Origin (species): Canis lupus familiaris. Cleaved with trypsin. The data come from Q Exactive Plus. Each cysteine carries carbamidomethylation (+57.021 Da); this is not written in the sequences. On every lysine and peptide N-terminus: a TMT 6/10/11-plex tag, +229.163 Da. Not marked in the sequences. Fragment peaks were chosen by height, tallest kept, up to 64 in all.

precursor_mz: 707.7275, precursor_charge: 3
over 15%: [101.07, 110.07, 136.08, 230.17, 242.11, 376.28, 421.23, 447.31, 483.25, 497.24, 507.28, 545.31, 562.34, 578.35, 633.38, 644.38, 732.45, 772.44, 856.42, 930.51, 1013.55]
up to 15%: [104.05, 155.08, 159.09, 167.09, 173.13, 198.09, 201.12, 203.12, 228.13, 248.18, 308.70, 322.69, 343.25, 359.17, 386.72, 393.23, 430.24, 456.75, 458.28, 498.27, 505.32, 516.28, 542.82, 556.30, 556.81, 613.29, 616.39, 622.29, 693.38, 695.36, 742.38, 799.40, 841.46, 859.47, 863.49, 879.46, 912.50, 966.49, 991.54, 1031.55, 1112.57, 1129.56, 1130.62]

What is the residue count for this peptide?
Residue count: 16.

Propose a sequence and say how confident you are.
IDSVQSATVQMVAGEK
Estimated probability: 99%
Could also be: -

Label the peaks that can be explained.
101.07: imm. Q | 104.05: imm. M | 173.13: TV-CO internal | 201.12: TV internal | 228.13: VQ internal | 230.17: cleaved tag | 343.25: b1 | 359.17: VQM internal | 376.28: y1 | 458.28: b2 | 505.32: y2 | 545.31: b3 | 562.34: y3 | 616.39: a4 | 633.38: y4 | 644.38: b4 | 732.45: y5 | 772.44: b5 | 841.46: b6-H2O | 859.47: b6 | 863.49: y6 | 912.50: b7-H2O | 930.51: b7 | 991.54: y7 | 1013.55: b8-H2O | 1031.55: b8 | 1130.62: b9
Probable co-eluting peptide: YYWGGHYSWDMAK/3 at m/z 708.02, with 447.31: y2 | 556.30: b2 | 578.35: y3 | 693.38: y4 | 742.38: b3 | 799.40: b4 | 856.42: b5 | 879.46: y5 | 966.49: y6 | 1129.56: y7